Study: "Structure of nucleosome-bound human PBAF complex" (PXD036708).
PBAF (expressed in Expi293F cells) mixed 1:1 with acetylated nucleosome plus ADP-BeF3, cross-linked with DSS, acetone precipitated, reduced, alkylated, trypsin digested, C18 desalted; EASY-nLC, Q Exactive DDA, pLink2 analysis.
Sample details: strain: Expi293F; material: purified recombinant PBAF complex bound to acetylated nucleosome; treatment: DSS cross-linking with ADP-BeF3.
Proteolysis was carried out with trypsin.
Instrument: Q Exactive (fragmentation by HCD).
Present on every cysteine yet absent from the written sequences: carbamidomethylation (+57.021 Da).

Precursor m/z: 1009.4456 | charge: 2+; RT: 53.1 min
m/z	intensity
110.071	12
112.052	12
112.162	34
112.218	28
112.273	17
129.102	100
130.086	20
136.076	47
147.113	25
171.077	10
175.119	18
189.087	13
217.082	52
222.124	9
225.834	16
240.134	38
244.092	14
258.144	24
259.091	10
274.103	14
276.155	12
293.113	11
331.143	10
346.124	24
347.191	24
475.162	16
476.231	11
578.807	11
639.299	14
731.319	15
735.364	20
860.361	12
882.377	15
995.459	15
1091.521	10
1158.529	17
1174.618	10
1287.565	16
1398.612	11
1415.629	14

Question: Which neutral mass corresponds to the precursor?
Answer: Taking the proton mass 1.00728 off the m/z and then multiplying by 2 gives 2016.877 Da.

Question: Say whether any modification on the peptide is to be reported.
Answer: No modifications to list.

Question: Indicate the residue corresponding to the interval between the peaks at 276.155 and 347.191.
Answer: Observed difference: 71.036. Matching residue: alanine (A). Residue mass: 71.037.

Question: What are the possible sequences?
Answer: TDEEKQEYLNEYEAEK [secure, 99%]

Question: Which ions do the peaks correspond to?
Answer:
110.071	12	n/a
112.052	12	n/a
112.162	34	n/a
112.218	28	n/a
112.273	17	n/a
129.102	100	y1-H2O+
130.086	20	y1-NH3+
136.076	47	imm(Y)
147.113	25	y1+
171.077	10	n/a
175.119	18	n/a
189.087	13	a2+
217.082	52	b2+
222.124	9	n/a
225.834	16	n/a
240.134	38	n/a
244.092	14	internal NE
258.144	24	y2-H2O+
259.091	10	internal EE
274.103	14	n/a
276.155	12	y2+
293.113	11	internal EY
331.143	10	n/a
346.124	24	b3+
347.191	24	y3+
475.162	16	b4+
476.231	11	y4+
578.807	11	n/a
639.299	14	y5+
731.319	15	b6+
735.364	20	n/a
860.361	12	b7+
882.377	15	y7+
995.459	15	y8+
1091.521	10	n/a
1158.529	17	y9+
1174.618	10	n/a
1287.565	16	y10+
1398.612	11	y11-NH3+
1415.629	14	y11+